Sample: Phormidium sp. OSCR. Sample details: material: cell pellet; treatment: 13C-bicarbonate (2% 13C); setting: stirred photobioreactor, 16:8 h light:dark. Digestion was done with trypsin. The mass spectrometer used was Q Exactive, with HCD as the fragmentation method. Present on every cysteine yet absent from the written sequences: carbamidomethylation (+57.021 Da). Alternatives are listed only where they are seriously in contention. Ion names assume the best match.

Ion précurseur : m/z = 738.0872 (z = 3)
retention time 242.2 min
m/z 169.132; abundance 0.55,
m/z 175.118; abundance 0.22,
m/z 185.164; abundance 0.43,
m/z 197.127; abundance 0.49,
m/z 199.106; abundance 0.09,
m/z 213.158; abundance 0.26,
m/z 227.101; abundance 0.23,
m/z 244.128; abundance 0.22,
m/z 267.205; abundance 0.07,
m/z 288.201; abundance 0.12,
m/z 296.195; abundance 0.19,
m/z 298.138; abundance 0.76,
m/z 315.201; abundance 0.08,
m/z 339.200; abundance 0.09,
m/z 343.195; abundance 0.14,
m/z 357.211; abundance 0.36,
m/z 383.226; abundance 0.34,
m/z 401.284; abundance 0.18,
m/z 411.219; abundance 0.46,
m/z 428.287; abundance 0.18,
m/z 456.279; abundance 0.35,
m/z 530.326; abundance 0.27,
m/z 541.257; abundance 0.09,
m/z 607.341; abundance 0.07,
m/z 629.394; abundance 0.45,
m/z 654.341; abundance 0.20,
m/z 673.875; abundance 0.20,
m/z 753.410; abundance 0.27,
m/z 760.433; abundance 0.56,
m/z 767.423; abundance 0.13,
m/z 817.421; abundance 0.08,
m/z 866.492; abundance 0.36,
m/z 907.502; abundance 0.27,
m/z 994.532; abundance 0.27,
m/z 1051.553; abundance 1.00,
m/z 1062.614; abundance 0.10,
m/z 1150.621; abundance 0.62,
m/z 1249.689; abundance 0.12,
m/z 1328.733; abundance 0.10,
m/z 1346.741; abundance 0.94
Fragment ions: {"1051.553": "y9", "1346.741": "y12", "298.138": "int(PEA)", "1150.621": "y10", "760.433": "y6", "169.132": "int(VP-CO)", "197.127": "int(VP)", "411.219": "int(PEAI)", "629.394": "y5", "185.164": "a2", "866.492": "b9", "357.211": "b4", "456.279": "b5", "530.326": "y4", "907.502": "y7", "753.410": "b8", "994.532": "y8", "213.158": "b2", "227.101": "int(PE)", "175.118": "y1", "244.128": "int(VSG)", "673.875": "y12++", "296.195": "int(PVV)", "428.287": "a5", "401.284": "y3", "343.195": "int(VSGV)", "288.201": "y2", "1249.689": "y11", "1328.733": "y12-H2O", "1062.614": "b11", "339.200": "b4-H2O", "199.106": "int(PE-CO)", "315.201": "y5++", "607.341": "int(PEAIPV)"}
Top hit: IVSGVPEAIPVVGSFMVELLR (prob. 99%)
Elemental formula: C102H170N24O28S; Calculated monoisotopic mass: 2211.2337 Da; Precursor mass error: +2.7 ppm; Bonds covered: 16 of 20; Order not fixed by the main ion series: I1-V2, S3-G4, P6-A8